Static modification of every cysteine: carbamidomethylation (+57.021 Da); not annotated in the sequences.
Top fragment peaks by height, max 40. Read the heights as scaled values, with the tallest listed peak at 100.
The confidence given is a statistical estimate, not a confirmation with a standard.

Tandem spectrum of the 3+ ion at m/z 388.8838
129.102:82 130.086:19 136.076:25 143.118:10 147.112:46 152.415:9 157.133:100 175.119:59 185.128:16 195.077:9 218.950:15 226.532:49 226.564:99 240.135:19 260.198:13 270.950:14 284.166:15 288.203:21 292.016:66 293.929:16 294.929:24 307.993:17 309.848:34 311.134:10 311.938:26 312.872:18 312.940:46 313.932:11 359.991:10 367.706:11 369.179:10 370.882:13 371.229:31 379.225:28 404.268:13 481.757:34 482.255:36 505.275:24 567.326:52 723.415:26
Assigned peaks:
175.119: y1
567.326: y4
284.166: y4 2+
723.415: y6
185.128: b2
481.757: y8-H2O 2+
157.133: a2
136.076: Imm-Y
482.255: y8-H2O 2+ 13C
Likeliest peptide: AIQEGVYTKR (98%)
Mods: none | Molecular formula: C51H85N15O16 | Theoretical neutral mass: 1163.6299 Da | Bond coverage: 4 of 9 | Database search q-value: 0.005 | Stretches of unproven order: A1-I2, Q3-E4, G5-V6, Y7-K9

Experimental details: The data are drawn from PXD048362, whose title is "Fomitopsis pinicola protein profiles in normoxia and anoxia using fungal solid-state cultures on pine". The sample was obtained from Fomitopsis pinicola. Shotgun proteomics compared the brown-rot fungus Fomitopsis pinicola grown in solid-state culture on pine wood under normoxia (air) and anoxia (nitrogen). The aim was to characterise the molecular changes, including wood-degrading enzymes, induced by each atmosphere. The protease used was trypsin. What were the spectra measured on? Orbitrap Exploris 480.